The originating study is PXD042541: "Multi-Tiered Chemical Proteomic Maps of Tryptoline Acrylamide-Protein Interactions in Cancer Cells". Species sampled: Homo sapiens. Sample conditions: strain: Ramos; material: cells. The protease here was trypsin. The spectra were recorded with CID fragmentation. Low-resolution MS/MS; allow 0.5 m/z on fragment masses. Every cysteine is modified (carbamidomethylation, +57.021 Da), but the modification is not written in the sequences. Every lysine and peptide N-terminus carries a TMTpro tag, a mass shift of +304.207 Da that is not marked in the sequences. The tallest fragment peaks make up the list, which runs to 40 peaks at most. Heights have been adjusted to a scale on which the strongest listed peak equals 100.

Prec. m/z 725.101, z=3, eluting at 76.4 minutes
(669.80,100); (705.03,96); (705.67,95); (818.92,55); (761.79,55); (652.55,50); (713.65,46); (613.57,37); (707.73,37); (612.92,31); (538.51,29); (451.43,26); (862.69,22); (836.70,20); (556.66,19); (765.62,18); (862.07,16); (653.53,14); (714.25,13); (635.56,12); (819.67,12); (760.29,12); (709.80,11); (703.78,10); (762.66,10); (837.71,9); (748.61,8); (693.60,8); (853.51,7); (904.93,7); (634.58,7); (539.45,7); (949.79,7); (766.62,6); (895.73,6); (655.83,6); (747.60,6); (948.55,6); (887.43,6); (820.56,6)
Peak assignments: 451.43 y_1 +K; 538.51 y_2 +S; 652.55 y_3 +N; 765.62 y_4 +I; 836.70 y_5 +A; 949.79 y_6 +I; 556.66 b_7^2; 612.92 b_8^2 +L; 669.80 b_9^2 +I; 705.03 b_10^2 +A; 761.79 b_11^2 +I; 818.92 b_12^2 +N; 862.07 b_13^2 +S; 634.58 y_3-H2O; 635.56 y_3-NH3; 747.60 y_4-H2O; 748.61 y_4-NH3; 539.45 y_2 13C; 653.53 y_3 13C; 766.62 y_4 13C; 837.71 y_5 13C
Proposed peptide: AVHLQEELIAINSK
Conf.: 99%
Bond coverage: 7 of 13
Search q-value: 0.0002
Protein's organism: Homo sapiens
Neutral mass: 2172.281 Da
Order not shown by the fragments: A1-E7